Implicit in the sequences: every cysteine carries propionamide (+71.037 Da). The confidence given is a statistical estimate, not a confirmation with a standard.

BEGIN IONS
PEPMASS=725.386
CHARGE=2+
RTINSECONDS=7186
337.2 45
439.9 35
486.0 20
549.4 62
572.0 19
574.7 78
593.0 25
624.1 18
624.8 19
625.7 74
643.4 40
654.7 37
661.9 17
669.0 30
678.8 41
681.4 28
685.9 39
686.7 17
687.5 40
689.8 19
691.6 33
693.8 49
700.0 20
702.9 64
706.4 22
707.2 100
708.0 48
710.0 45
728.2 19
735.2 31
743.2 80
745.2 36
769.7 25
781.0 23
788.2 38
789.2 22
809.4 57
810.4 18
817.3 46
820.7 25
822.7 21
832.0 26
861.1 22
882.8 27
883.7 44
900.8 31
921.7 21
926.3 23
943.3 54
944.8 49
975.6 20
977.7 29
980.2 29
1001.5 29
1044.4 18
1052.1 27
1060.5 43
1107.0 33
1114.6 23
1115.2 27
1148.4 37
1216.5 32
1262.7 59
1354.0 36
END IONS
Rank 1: EATPLEFLPAFSK
Reliability: 99%
Modified residues: none | Calculated mass: 1448.7551 Da | Explained intensity: 15% | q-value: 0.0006 | Observed mass: 1448.757 Da | Residues whose order the peaks leave open: E1-T3, P4-E6, P9-F11, S12-K13
What each peak is:
549.4,y5
574.7,y10++
788.2,b7
789.2,b7 M+1
809.4,y7
810.4,y7 M+1
1148.4,y10
1216.5,b11

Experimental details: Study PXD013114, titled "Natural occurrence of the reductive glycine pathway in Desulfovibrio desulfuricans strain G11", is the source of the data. The specimen is from Desulfovibrio falkowii. Conditions of this sample: strain: G11 (DSM 7057); material: cells; medium: heterotrophic (acetate/H2/CO2/sulphate); time: late exponential phase. The digesting enzyme was trypsin. Which instrument and fragmentation? LTQ Orbitrap and CID. Fragment m/z values are accurate only to about 0.5.